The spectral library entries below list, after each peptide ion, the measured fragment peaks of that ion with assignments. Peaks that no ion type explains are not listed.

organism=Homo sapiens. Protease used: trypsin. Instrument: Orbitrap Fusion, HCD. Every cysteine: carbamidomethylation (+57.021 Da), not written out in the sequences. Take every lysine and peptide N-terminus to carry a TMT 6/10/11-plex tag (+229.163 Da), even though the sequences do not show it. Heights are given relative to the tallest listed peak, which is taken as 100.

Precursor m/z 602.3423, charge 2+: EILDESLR
158.09 [22.1%] (y(1)-NH3)
173.13 [13.8%] (SL-CO internal)
175.12 [100.0%] (y(1))
201.12 [7.5%] (SL internal)
230.17 [75.7%] (intact tag)
245.07 [6.9%] (DE internal)
271.18 [16.8%] (y(2)-NH3)
288.20 [6.0%] (y(2))
314.10 [3.9%] (DES-H2O internal)
331.22 [22.4%] (a(1))
332.11 [5.3%] (DES internal)
358.21 [10.4%] (y(3)-NH3)
359.21 [52.7%] (b(1))
375.23 [33.4%] (y(3))
444.30 [11.3%] (a(2))
472.30 [34.4%] (b(2))
486.26 [11.0%] (y(4)-H2O)
504.28 [81.8%] (y(4))
585.38 [19.7%] (b(3))
593.33 [4.5%] (p-H2O^2)
619.30 [10.1%] (y(5))
700.41 [92.5%] (b(4))
732.39 [11.1%] (y(6))
801.45 [9.6%] (a(5))
828.45 [5.1%] (y(7)-NH3)
829.45 [36.3%] (b(5))
845.47 [29.7%] (y(7))
888.48 [9.5%] (a(6))
898.47 [19.1%] (b(6)-H2O)
916.48 [33.6%] (b(6))
Certainty: 0.99

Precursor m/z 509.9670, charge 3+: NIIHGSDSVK
195.09 [15.6%] (HG internal)
230.17 [26.3%] (intact tag)
344.21 [39.1%] (b(1))
354.22 [24.0%] (b(4)^2)
376.27 [45.0%] (y(1))
382.73 [9.5%] (b(5)^2)
397.15 [4.8%] (HGSD internal)
426.25 [4.0%] (b(6)^2)
429.30 [30.8%] (a(2))
457.30 [95.9%] (b(2))
474.76 [2.6%] (b(7)-H2O^2)
475.35 [17.3%] (y(2))
479.76 [12.2%] (y(7)^2)
483.76 [8.9%] (b(7)^2)
503.96 [3.7%] (p-H2O^3)
518.27 [5.3%] (b(8)-H2O^2)
542.38 [9.1%] (a(3))
562.37 [36.4%] (y(3))
570.38 [100.0%] (b(3))
677.40 [16.2%] (y(4))
707.44 [3.0%] (b(4))
746.42 [4.7%] (y(5)-H2O)
764.43 [15.1%] (y(5))
803.44 [6.7%] (y(6)-H2O)
821.45 [38.2%] (y(6))
958.51 [6.7%] (y(7))
Certainty: 0.99

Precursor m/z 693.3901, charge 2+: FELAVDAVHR
120.08 [8.9%] (F immonium)
157.11 [3.3%] (y(1)-H2O)
158.09 [11.4%] (y(1)-NH3)
175.12 [92.0%] (y(1))
215.10 [2.4%] (VD internal)
230.17 [100.0%] (intact tag)
237.13 [4.1%] (VH internal)
286.14 [4.5%] (AVD internal)
295.15 [24.1%] (y(2)-NH3)
308.17 [4.6%] (AVH internal)
312.18 [10.4%] (y(2))
349.24 [17.4%] (a(1))
377.24 [18.9%] (b(1))
394.22 [4.8%] (y(3)-NH3)
411.24 [3.4%] (y(3))
423.20 [3.2%] (DAVH internal)
465.26 [7.4%] (y(4)-NH3)
478.29 [12.5%] (a(2))
482.28 [79.6%] (y(4))
506.28 [40.2%] (b(2))
580.28 [5.9%] (y(5)-NH3)
591.37 [5.1%] (a(3))
597.31 [6.2%] (y(5))
619.36 [21.3%] (b(3))
684.39 [4.8%] (p-H2O^2)
684.88 [7.0%] (p-NH3^2)
690.40 [36.3%] (b(4))
696.38 [5.6%] (y(6))
767.41 [13.0%] (y(7))
789.47 [13.2%] (b(5))
863.46 [2.4%] (y(8)-NH3)
880.50 [17.8%] (y(8))
904.50 [64.5%] (b(6))
947.54 [3.1%] (a(7))
975.54 [35.2%] (b(7))
1009.54 [17.8%] (y(9))
1046.61 [5.9%] (a(8))
1056.58 [2.8%] (b(8)-H2O)
1074.60 [21.2%] (b(8))
Certainty: 0.99